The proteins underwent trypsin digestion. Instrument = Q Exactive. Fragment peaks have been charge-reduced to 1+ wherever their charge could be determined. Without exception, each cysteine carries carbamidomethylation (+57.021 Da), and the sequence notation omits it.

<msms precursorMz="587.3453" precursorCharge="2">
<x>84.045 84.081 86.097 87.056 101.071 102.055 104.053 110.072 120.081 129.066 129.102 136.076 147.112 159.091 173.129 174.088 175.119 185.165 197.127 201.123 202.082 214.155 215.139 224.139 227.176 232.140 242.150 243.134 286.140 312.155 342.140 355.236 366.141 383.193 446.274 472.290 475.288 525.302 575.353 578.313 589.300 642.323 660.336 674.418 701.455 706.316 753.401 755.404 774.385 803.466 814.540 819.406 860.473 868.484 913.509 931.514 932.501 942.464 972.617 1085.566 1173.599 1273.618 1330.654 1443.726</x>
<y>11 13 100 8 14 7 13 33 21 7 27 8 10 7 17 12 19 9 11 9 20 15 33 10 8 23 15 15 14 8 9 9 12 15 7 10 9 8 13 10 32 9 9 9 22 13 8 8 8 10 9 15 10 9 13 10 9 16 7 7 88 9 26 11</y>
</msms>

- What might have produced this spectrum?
  NSGTIILLQSK (confidence 0.99)

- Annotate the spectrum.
  84.045: imm(Q-NH3)
84.081: imm(K-NH3)
86.097: imm(L/I)
87.056: a1
101.071: imm(Q)
129.102: y1-H2O
147.112: y1
174.088: a2
202.082: b2
342.140: b4-H2O
355.236: LLQ internal
475.288: y4
701.455: y6
814.540: y7
972.617: y9

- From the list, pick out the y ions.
  y1, y4, y6, y7 and y9.

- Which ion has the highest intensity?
  That peak, m/z 86.097, is imm(L/I): the immonium ion of leucine or isoleucine.

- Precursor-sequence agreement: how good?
  Error in ppm: -0.4 (calculated m/z 587.3455).

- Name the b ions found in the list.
  b2.